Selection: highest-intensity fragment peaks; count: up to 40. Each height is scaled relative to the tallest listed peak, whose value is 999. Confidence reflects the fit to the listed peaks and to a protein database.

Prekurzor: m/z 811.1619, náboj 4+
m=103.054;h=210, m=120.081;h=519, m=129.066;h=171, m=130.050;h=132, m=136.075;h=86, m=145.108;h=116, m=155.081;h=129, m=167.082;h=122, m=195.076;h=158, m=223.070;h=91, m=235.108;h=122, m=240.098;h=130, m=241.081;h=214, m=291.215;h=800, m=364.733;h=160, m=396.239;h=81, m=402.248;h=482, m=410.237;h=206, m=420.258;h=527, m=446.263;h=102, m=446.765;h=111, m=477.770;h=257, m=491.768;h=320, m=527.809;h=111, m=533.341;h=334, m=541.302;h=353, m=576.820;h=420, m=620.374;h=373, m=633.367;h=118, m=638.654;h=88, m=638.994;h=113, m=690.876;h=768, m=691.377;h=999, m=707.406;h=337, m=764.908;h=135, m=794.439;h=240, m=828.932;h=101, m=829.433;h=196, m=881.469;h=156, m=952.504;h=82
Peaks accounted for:
- y1, 291.215
- y2, 420.258
- y3, 533.341
- y4, 620.374
- y5, 707.406
- y6, 794.439
- y7, 881.469
- y8, 952.504
- b4^2+, 410.237
- b5^2+, 491.768
- b6^2+, 541.302
- b7^2+, 576.820
- b8^2+, 633.367
- b9^2+, 690.876
- b11^2+, 828.932
- y2-18, 402.248
- immonium F, 120.081
- immonium Y, 136.075
- whole tag, 145.108
- b9^2+ isotope, 691.377
- b11^2+ isotope, 829.433
ID: [iTRAQ4plex]-EK[iTRAQ4plex]LC[Carbamidomethyl]YVALDFENEM[Oxidation]ATAASSSSLEK[iTRAQ4plex]
ID confidence: 90%
Calculated mass: 3240.5896 Da
Precursor mass error: +8.9 ppm
Explained intensity: 74%
Backbone bonds with an ion: 15 of 24
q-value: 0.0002
Observed mass: 3240.618 Da
Residues the ladder does not order: E1-C4, F10-E11, N12-A17

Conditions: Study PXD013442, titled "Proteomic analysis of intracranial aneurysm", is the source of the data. Organism: Homo sapiens. The sample: material: brain vessel tissue; groups in itraq mix: control and three intracranial aneurysm subgroups (pooled). Proteins were subjected to digestion with trypsin. Mass spectrometer: LTQ Orbitrap. Fragmentation method: HCD.